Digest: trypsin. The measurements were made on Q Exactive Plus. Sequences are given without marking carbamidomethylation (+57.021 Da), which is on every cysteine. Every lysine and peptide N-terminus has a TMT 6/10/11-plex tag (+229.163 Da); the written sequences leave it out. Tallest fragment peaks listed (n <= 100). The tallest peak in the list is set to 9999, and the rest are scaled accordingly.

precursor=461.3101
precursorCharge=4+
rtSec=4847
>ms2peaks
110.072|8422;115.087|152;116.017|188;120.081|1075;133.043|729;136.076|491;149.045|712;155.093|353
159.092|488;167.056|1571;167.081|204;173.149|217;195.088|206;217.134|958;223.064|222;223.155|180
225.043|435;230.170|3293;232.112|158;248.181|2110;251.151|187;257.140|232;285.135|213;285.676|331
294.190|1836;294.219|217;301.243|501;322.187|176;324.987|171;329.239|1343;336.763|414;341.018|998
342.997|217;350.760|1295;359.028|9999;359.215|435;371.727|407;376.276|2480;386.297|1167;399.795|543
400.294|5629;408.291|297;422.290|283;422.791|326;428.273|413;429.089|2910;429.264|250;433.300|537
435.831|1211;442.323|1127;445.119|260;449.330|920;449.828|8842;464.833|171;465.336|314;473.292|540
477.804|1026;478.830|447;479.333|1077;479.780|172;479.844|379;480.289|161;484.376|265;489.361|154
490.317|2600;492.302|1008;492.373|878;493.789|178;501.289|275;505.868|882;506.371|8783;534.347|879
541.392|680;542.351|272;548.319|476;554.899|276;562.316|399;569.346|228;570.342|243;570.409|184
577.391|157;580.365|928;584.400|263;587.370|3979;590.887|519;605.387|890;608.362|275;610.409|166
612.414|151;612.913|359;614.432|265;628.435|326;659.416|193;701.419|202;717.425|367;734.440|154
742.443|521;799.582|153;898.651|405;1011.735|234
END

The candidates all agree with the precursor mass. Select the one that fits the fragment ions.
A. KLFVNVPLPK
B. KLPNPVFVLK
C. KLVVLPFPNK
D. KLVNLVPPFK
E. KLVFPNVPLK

C, sequence KLVVLPFPNK. Count of matched b and y ions: 3 for A, 4 for B, 15 for C, 5 for D and 6 for E.

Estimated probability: 0.99
Assignments:
120.081: Imm-F
230.170: intact tag
285.676: y_3-NH3^2+
294.190: y_3^2+
294.219: b_1^2+
350.760: b_2^2+
359.215: y_4-NH3^2+
376.276: y_1
400.294: b_3^2+
449.828: b_4^2+
473.292: y_2-NH3
490.317: y_2
506.371: b_5^2+
554.899: b_6^2+
570.342: y_3-NH3
587.370: y_3
628.435: b_7^2+
734.440: y_4
799.582: b_3
898.651: b_4
1011.735: b_5